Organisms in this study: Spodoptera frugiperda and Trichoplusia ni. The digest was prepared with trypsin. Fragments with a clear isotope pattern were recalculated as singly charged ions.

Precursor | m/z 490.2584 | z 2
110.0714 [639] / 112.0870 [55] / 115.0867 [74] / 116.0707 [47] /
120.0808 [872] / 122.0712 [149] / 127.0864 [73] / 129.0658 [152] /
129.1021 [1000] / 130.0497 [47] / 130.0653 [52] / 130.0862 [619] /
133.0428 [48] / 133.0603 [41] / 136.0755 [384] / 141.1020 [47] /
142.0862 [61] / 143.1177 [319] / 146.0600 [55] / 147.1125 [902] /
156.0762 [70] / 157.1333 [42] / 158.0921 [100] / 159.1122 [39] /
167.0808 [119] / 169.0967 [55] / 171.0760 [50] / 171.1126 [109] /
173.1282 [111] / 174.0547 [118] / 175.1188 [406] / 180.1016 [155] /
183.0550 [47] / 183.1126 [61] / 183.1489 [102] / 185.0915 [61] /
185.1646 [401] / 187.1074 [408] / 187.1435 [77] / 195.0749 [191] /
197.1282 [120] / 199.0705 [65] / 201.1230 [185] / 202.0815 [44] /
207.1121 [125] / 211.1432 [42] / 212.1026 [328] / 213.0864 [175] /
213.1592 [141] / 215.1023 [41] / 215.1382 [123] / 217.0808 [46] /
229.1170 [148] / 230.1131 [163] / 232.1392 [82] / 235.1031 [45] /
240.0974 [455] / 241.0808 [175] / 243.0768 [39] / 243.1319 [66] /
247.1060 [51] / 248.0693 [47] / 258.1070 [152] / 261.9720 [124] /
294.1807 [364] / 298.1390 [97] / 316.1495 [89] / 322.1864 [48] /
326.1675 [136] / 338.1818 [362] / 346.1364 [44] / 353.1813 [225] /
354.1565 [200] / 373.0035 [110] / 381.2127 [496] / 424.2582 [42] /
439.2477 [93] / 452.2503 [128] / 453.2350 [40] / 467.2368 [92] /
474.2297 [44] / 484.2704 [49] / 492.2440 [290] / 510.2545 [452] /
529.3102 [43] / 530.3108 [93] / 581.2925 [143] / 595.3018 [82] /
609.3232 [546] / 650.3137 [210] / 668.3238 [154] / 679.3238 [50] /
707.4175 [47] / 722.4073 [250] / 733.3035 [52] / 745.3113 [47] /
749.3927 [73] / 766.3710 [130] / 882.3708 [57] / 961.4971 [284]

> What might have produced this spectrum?
1. QEIVESFK 99%

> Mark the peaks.
120.0808 = immonium F | 129.1021 = y1-H2O | 130.0862 = y1-NH3 | 147.1125 = y1 | 230.1131 = a2 | 240.0974 = b2-H2O | 241.0808 = b2-NH3 | 258.1070 = b2 | 294.1807 = y2 | 298.1390 = int VES-H2O | 316.1495 = int VES | 353.1813 = b3-H2O | 381.2127 = y3 | 452.2503 = b4-H2O | 453.2350 = b4-NH3 | 492.2440 = y4-H2O | 510.2545 = y4 | 581.2925 = b5-H2O | 609.3232 = y5 | 668.3238 = b6-H2O | 722.4073 = y6

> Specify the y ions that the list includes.
y1, y2, y3, y4, y5 and y6.

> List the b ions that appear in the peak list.
b2.